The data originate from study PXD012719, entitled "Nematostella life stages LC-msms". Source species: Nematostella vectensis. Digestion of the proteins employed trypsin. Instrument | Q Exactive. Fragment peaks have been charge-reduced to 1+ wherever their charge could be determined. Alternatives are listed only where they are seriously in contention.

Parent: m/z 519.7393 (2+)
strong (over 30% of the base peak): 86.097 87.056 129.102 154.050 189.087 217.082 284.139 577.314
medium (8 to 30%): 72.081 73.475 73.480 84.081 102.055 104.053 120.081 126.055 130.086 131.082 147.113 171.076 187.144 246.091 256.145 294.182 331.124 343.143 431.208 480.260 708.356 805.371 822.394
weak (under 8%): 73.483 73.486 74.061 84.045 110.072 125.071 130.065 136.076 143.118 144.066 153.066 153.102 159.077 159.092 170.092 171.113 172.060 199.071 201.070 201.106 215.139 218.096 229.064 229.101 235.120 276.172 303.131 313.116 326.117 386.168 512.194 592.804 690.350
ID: SENMPWFK
Estimated confidence: 99%
Next best: none
Mods: none | Chemical formula: C48H67N11O13S | Calculated monoisotopic mass: 1037.4641 Da | Cleavages seen: 6 of 7 | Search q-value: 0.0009
Assigned peaks:
84.045: E-H2O immonium
84.081: K-NH3 immonium
87.056: N immonium
102.055: E immonium
104.053: M immonium
120.081: F immonium
129.102: y1-H2O+
130.086: y1-NH3+
147.113: y1+
159.092: W immonium
189.087: a2+
199.071: b2-H2O+
201.106: internal MP-CO
217.082: b2+
218.096: internal NM-CO
229.101: internal MP
246.091: internal NM
256.145: internal PW-CO
276.172: y2-H2O+
284.139: internal PW
294.182: y2+
303.131: a3+
313.116: b3-H2O+
331.124: b3+
343.143: internal NMP
431.208: internal PWF
480.260: y3+
577.314: y4+
708.356: y5+
805.371: y6-NH3+
822.394: y6+